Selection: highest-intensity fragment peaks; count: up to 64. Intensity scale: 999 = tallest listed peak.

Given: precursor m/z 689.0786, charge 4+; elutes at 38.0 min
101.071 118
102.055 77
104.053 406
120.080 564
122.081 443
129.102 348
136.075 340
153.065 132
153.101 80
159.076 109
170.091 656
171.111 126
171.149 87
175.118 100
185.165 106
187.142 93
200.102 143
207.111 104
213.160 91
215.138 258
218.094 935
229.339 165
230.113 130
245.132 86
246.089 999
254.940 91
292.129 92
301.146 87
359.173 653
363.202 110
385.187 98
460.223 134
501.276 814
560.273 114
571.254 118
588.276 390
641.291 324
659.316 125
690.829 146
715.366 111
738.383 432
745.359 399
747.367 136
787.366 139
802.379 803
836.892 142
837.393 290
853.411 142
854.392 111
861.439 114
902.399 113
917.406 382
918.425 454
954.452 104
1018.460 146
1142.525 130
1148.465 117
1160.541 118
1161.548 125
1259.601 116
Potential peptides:
1. NMITGAAQMDGGILVVAATDGPMPQTR + a potassium ion in place of a proton (+37.956 Da) (site open) | 40%
Neutral mass: 2752.285 Da
Identified fragments: 175.118 y(1)+, 501.276 y(4)+, 641.291 y(12)++, 690.829 y(13)++, 747.367 y(14)++, 246.089 b(2)+, 359.173 b(3)+, 460.223 b(4)+, 588.276 b(6)+, 659.316 b(7)+, 787.366 b(8)+, 918.425 b(9)+, 385.187 y(7)-NH3++, 571.254 b(6)-NH3+, 218.094 a(2)+, 159.076 int(TG), 171.111 int(GI), 185.165 int(LV-CO), 187.142 int(IT-CO), 200.102 int(AQ), 213.160 int(LV), 215.138 int(IT), 230.113 int(QT), 245.132 int(MI), 101.071 Q immonium, 104.053 M immonium

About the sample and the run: Sample from Vibrio cholerae O1 biovar El Tor str. N16961. Conditions of this sample: material: cell lysate immunoprecipitate; genotype: wild type with empty vector control; treatment: anti-FLAG pull-down; medium: LB; time: mid-log phase. The peptides come from proteins digested with trypsin. MS2 spectra: HCD, acquired on Q Exactive Plus.